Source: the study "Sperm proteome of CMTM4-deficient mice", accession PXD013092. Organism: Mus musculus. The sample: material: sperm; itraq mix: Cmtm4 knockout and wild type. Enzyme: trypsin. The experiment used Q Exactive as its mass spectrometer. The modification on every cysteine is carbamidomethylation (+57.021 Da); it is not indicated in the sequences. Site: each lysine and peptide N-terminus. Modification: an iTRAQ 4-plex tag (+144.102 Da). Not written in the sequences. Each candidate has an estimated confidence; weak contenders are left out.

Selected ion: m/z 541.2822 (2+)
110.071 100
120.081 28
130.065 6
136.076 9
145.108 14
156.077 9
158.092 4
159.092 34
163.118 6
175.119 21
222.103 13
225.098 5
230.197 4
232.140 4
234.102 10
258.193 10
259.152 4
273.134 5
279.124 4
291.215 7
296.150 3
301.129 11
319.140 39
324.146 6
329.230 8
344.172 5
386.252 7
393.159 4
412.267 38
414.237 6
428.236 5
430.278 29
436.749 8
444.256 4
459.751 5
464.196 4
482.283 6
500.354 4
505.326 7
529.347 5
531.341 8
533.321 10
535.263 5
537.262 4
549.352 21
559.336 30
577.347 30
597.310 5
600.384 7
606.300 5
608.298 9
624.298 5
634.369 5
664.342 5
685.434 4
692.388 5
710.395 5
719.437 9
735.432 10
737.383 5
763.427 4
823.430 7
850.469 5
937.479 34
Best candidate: LATFWHY, probability 90%
Mods: only the fixed ones
Elemental formula: C52[13C]3H72N11[15N]O11
Calculated mass: 1080.5515 Da
Error: -1.5 ppm
Cleavage: one end was not made by the enzyme
Residues whose order the peaks leave open: H6-Y7
Fragment annotation: {"319.14": "y2", "258.19": "b1", "329.23": "b2", "430.28": "b3", "577.35": "b4", "763.43": "b5", "301.13": "y2-H2O", "412.27": "b3-H2O", "559.34": "b4-H2O", "230.20": "a1", "549.35": "a4", "735.43": "a5", "296.15": "int WH-CO", "324.15": "int WH", "110.07": "imm(H)", "120.08": "imm(F)", "136.08": "imm(Y)", "159.09": "imm(W)", "145.11": "intact tag"}